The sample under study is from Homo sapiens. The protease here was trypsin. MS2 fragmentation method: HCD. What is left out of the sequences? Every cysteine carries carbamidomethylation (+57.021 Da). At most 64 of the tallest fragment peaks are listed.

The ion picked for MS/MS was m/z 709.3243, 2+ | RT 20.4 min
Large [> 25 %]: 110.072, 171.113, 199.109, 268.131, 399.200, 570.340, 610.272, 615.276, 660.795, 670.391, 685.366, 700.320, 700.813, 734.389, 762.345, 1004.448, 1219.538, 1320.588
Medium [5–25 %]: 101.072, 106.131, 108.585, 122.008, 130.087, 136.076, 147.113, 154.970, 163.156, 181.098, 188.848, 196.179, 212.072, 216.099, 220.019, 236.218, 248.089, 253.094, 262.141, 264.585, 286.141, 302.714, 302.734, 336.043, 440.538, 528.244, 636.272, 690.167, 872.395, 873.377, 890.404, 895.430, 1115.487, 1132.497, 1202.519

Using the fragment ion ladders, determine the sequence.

Neutral precursor mass: 1416.634 Da, from m/z 709.3243 at charge 2+.

y series | from C-terminus | start H2O + H+ (19.018):
y1 147.113: +128.095 = K
y2 262.141: +115.028 = D
y3 399.200: +137.059 = H
y5 615.276: +216.076 = a gap consistent with D + T, or E + S
y6 762.345: +147.069 = F
y8 1004.448: +242.103 = a gap consistent with N + Q
y9 1132.497: +128.049 = Q
y10 1219.538: +87.041 = S
y11 1320.588: +101.050 = T
Subtract the last y ion from the whole peptide (MH+): 97.05 = P

Stepping through the b ions from the N-terminus, beginning from a proton (1.007):
b2 199.109: +198.102 = a gap consistent with P + T
b3 286.141: +87.032 = S
b5 528.244: +242.103 = a gap consistent with N + Q
b? 890.404: +362.160 = a gap that this step does not resolve

Joining the ladders at b 528.244 and y 1004.448: 114.04 = N
Joining the ladders at b 528.244 and y 762.345: 128.06 = Q
Joining the ladders at b 890.404 and y 615.276: 87.03 = S
Joining the ladders at b 890.404 and y 399.200: 129.04 = E

Calculated mass 1416.627 Da; matched peptide PTSQNQFSEHDK.

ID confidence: 99%
Fragment matches: 147.113 = y1, 262.141 = y2, 399.200 = y3, 615.276 = y5, 762.345 = y6, 1004.448 = y8, 1132.497 = y9, 1219.538 = y10, 610.272 = y10^2, 1320.588 = y11, 660.795 = y11^2, 199.109 = b2, 286.141 = b3, 528.244 = b5, 890.404 = b8, 636.272 = b11^2, 130.087 = y1-NH3, 1115.487 = y9-NH3, 1202.519 = y10-NH3, 181.098 = b2-H2O, 268.131 = b3-H2O, 872.395 = b8-H2O, 873.377 = b8-NH3, 171.113 = a2, 700.320 = precursor-H2O^2, 700.813 = precursor-NH3^2, 216.099 = SQ internal, 253.094 = HD internal, 101.072 = imm(Q), 110.072 = imm(H)